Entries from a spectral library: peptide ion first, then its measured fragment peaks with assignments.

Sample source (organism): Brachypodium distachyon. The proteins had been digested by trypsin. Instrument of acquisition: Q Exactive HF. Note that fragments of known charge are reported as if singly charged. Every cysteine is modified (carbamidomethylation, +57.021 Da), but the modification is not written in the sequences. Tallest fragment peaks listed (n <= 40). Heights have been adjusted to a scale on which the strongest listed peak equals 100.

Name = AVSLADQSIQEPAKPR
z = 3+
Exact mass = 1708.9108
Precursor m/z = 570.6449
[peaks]
159.113 <100.0%> 953.467 <91.5%> 143.118 <51.5%>(a2+) 568.359 <35.9%>(y5+) 129.102 <26.9%> 825.463 <25.1%>(y7+)
173.128 <24.8%> 171.113 <24.8%>(b2+) 175.119 <22.4%>(y1+) 272.172 <21.3%>(y2+) 136.076 <19.4%> 187.108 <18.3%>
1025.574 <17.4%>(y9+) 1339.700 <16.3%>(y12+) 214.815 <15.6%> 201.123 <15.6%> 697.401 <13.9%>(y6+) 579.327 <13.2%>
680.373 <10.7%>(y6-NH3+) 838.442 <10.6%> 258.144 <10.1%>(b3+) 120.081 <9.8%> 938.550 <9.5%>(y8+) 147.112 <9.2%>
214.755 <7.9%> 214.734 <7.7%> 823.380 <7.0%> 416.261 <6.9%> 240.135 <6.9%>(b3-H2O+) 781.423 <6.6%>
130.086 <6.2%> 936.448 <5.9%> 221.129 <5.7%> 935.471 <5.6%> 187.071 <5.3%> 694.340 <5.1%>
214.779 <5.1%> 216.098 <4.9%> 770.413 <4.9%>(y14++) 251.151 <4.8%>
Reliability: firm

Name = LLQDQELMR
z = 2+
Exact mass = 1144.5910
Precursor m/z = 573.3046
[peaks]
1144.557 <100.0%> 199.180 <40.2%>(a2+) 919.431 <38.0%>(y7+) 185.165 <33.0%> 316.150 <31.5%> 175.119 <29.7%>(y1+)
203.066 <23.3%> 157.061 <23.2%> 191.103 <22.8%> 791.369 <21.7%>(y6+) 901.421 <19.4%>(y7-H2O+) 547.231 <18.6%>
598.331 <17.1%> 175.072 <16.7%> 286.990 <15.7%> 213.160 <15.4%> 902.412 <13.7%>(y7-NH3+) 115.051 <13.5%>
214.778 <13.4%> 136.076 <13.0%> 227.115 <12.7%> 996.456 <11.9%> 110.072 <11.7%> 676.344 <11.7%>(y5+)
120.081 <10.6%> 227.174 <10.2%>(b2+) 129.103 <9.6%> 215.139 <9.2%> 214.805 <9.2%> 134.993 <8.8%>
321.155 <7.1%> 306.159 <6.8%>(y2+) 201.124 <6.8%> 158.092 <6.6%>(y1-NH3+) 150.988 <6.3%> 415.218 <6.1%>
419.243 <5.8%>(y3+) 807.377 <5.5%> 1032.522 <5.1%>(y8+) 131.081 <5.0%>
Reliability: firm

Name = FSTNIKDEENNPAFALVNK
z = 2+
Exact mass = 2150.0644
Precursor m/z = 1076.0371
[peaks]
2151.052 <100.0%> 214.679 <81.8%> 261.156 <72.3%>(y2+) 129.102 <50.5%>(y1-H2O+) 1588.787 <45.4%>(y14+) 360.225 <42.5%>(y3+)
555.357 <33.5%> 450.198 <33.0%>(b4+) 563.281 <31.6%>(b5+) 214.652 <28.7%> 473.307 <28.0%>(y4+) 544.348 <27.0%>(y5+)
554.367 <25.6%> 859.501 <24.9%>(y8+) 535.288 <19.9%>(a5+) 1460.679 <18.9%>(b13+) 834.393 <18.0%> 147.113 <17.3%>(y1+)
691.412 <16.7%>(y6+) 518.261 <15.5%> 1596.665 <13.5%> 990.606 <13.2%> 226.120 <13.2%> 1292.562 <13.0%>(b11+)
147.076 <12.2%> 991.595 <12.0%> 207.112 <11.6%>(a2+) 806.402 <11.4%>(b7+) 175.119 <11.1%> 436.256 <11.0%>
244.130 <10.5%>(y2-NH3+) 216.098 <10.3%>(int. TN) 387.202 <9.7%>(int. PAFA) 546.249 <7.9%>(b5-NH3+) 197.167 <7.8%> 432.189 <7.8%>(b4-H2O+)
1597.644 <7.2%> 316.165 <7.2%>(int. PAF) 303.128 <6.9%>(int. STN) 120.082 <6.8%>(Imm-F)
Reliability: firm

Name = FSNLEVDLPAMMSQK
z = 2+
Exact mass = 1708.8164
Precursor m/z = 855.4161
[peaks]
792.373 <100.0%>(y7+) 120.081 <73.0%>(Imm-F) 129.102 <58.1%>(y1-H2O+) 1119.560 <57.1%>(y10+) 349.151 <56.7%>(b3+) 136.076 <43.1%>
1020.486 <41.9%>(y9+) 1248.587 <41.1%>(y11+) 183.149 <31.8%>(int. LP-CO) 1254.536 <31.7%> 147.113 <26.1%>(y1+) 1102.600 <24.0%>
362.203 <22.8%>(y3+) 905.453 <22.1%>(y8+) 1464.666 <21.6%> 200.139 <20.2%>(int. NL-CO) 1112.546 <19.8%> 211.144 <18.4%>(int. LP)
1183.579 <18.0%> 331.140 <17.2%>(b3-H2O+) 493.243 <17.2%>(y4+) 813.401 <17.1%> 228.135 <16.4%>(int. NL) 175.119 <16.2%>
434.241 <16.1%> 624.283 <15.1%>(y5+) 226.119 <14.6%> 1103.583 <13.9%> 130.086 <13.1%>(y1-NH3+) 714.331 <12.9%>
992.524 <12.5%> 315.167 <12.2%>(int. SNL) 202.081 <11.7%>(int. SN) 299.139 <11.0%> 662.330 <11.0%> 591.278 <10.7%>(b5+)
298.174 <10.6%> 834.373 <10.5%> 357.176 <10.0%>(int. NLE) 197.129 <10.0%>
Reliability: firm